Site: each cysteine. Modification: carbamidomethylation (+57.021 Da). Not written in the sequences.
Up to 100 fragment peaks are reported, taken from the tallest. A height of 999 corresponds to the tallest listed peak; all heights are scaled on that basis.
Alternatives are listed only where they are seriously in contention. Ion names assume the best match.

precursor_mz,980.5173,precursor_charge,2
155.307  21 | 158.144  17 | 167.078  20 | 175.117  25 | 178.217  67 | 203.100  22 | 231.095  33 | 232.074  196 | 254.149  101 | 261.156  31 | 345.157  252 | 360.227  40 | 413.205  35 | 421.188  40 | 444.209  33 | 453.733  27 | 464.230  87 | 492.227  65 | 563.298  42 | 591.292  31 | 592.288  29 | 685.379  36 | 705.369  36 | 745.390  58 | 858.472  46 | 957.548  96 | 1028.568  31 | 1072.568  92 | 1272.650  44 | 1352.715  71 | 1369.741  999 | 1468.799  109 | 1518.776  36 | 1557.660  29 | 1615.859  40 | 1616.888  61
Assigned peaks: 175.117 = y1+ +R, 745.390 = y6+, 858.472 = y7+ +L, 957.548 = y8+ +V, 1072.568 = y9+ +D, 1369.741 = y12+ +PSI, 685.379 = y12++, 1468.799 = y13+ +V, 1615.859 = y14+ +F, 232.074 = b2+ +AC, 345.157 = b3+ +L, 492.227 = b4+ +F, 591.292 = b5+ +V, 1352.715 = y12-NH3+, 464.230 = a4+, 563.298 = a5+, 261.156 = int(LF), 360.227 = int(LFV), 421.188 = int(CLF)
Candidates, best first: {"ACLFVPSIDVLNQNTLR": "firm"}
Modifications: only the fixed ones
Chemical formula: C86H142N24O26S
Theoretical neutral mass: 1959.0248 Da
Bonds covered: 9 of 16
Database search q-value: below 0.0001
From protein: Exostosin-2 (EXT2, Q93063)
Protein's organism: Homo sapiens

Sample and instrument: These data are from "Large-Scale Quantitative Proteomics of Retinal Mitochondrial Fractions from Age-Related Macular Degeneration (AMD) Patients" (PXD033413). Sample from Homo sapiens. Experimental condition: material: retinal pigment epithelium, organelle-enriched fraction; clinical group: early AMD (Minnesota Grading System stage 2). The proteins were cleaved with trypsin. Instrument used: Orbitrap Fusion Lumos.